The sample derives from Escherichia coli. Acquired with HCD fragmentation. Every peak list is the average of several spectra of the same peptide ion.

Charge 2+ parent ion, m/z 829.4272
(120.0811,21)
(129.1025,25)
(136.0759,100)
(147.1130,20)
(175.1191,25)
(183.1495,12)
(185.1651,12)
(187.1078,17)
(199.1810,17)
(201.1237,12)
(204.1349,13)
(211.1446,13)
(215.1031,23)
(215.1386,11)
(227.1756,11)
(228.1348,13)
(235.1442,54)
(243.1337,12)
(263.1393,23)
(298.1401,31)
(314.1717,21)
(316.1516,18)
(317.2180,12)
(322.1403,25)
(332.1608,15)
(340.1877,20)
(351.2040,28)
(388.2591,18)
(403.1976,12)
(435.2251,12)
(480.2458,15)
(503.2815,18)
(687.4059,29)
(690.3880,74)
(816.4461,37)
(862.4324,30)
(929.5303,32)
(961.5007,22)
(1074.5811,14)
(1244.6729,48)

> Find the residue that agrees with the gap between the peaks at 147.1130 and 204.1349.
Observed 57.0219, residue mass 57.0215, matched to glycine (G).

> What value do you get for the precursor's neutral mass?
A neutral mass of 1656.840 Da follows from (m/z − 1.00728) × 2.

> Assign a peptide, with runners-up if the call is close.
YVSAYLVGDPLEFGK
Estimated probability: 99%

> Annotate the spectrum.
F immonium at 120.0811, y(1)-H2O at 129.1025, Y immonium at 136.0759, y(1) at 147.1130, internal PL-CO at 183.1495, y(2)-NH3 at 187.1078, y(2) at 204.1349, internal PL at 211.1446, internal LE-CO at 215.1386, a(2) at 235.1442, internal LE at 243.1337, b(2) at 263.1393, internal SAY at 322.1403, b(3)-H2O at 332.1608, internal PLE at 340.1877, y(3) at 351.2040, internal SAYL at 435.2251, y(4) at 480.2458, y(6) at 690.3880, y(8) at 862.4324, y(9) at 961.5007, y(10) at 1074.5811

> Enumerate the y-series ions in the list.
y1, y2, y3, y4, y6, y8, y9 and y10.

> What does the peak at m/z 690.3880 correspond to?
The ion y(6) accounts for m/z 690.3880: the last 6 residues (PLEFGK), charge 1+.

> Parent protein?
ABC transporter periplasmic-binding protein YphF (yphF, P77269), residues 130 to 144.

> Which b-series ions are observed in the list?
b2.